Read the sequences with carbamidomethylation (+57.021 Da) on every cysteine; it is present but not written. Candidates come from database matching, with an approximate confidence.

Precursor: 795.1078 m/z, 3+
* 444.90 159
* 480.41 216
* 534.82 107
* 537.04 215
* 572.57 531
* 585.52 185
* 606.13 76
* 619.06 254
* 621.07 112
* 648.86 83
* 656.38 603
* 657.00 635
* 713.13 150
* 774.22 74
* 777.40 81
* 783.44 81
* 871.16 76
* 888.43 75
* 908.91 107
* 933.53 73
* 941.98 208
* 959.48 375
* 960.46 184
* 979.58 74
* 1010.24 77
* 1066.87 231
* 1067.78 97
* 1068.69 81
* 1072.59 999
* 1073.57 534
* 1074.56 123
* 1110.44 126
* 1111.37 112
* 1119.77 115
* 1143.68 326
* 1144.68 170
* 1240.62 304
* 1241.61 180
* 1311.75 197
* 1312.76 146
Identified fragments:
1072.59	y9
656.38	b13^2
1073.57	y9 iso1
572.57	y10^2
959.48	y8
1143.68	y10
1240.62	b12
480.41	y8^2
537.04	y9^2
941.98	b18^2
1311.75	b13
585.52	b11^2 or y16^3
960.46	y8 iso1
1241.61	b12 iso1
1144.68	y10 iso1
713.13	b14^2
1312.76	b13 iso1
621.07	b12^2
777.40	b15^2
Candidate sequences:
  ESQLTALQAARAALESQLRQAK (probable, 90%)
Modified residues: none
Elemental formula: C100H175N33O34
Precursor mass error: +1.5 ppm
Intensity explained: 67%
Source protein: Citron Rho-interacting kinase (CIT, O14578)
Position in protein: 887-908
Precursor neutral mass: 2382.302 Da

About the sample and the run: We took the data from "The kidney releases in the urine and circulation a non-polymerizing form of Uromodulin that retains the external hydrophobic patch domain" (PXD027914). Taxon: Homo sapiens. Experimental condition: method: Orbitrap Fusion Lumos, trypsin digest, CID. The protease used was trypsin. The technique used to fragment the peptides was CID. Expect fragment mass errors of up to 0.5 m/z.